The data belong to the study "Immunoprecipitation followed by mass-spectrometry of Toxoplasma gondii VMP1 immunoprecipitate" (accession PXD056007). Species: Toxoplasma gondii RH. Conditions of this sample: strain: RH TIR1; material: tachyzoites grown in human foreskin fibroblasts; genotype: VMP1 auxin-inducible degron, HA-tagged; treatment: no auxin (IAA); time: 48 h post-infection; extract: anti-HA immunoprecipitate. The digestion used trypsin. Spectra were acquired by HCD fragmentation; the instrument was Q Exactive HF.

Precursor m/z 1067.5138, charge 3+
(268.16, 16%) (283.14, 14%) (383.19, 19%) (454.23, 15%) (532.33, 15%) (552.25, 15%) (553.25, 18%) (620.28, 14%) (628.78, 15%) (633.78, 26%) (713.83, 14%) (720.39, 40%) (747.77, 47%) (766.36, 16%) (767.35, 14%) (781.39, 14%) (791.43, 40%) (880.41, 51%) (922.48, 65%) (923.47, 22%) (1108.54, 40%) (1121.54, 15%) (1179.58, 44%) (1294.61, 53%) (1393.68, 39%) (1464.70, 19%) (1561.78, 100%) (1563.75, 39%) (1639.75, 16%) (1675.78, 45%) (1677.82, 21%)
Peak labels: {"1561.78": "y14", "922.48": "y8", "1294.61": "y11", "880.41": "b8", "1675.78": "y15", "1179.58": "y10", "720.39": "y6", "791.43": "y7", "1108.54": "y9", "1393.68": "y12", "633.78": "b12-H2O++", "923.47": "y17++", "383.19": "int(PAVD)", "1464.70": "y13", "553.25": "b5", "268.16": "int(PAV)", "766.36": "b7", "1639.75": "b16", "454.23": "int(PAVDA)", "532.33": "y4", "552.25": "b11-H2O++", "283.14": "int(NPA)", "713.83": "b14++", "781.39": "y14++"}
Call: LAHC[Carbamidomethyl]AVNNPGSYAAVNPAVDAWMAGMMLLR [almost certain]
PTMs: carbamidomethylation on C4; Calculated mass: 3199.5188 Da; Matched intensity: 82%; Backbone bonds with an ion: 16 of 29; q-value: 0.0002; Measured neutral mass: 3199.520 Da; Order taken from the database: L1-A5, V6-N7, P9-A13, G25-M26, M27-R30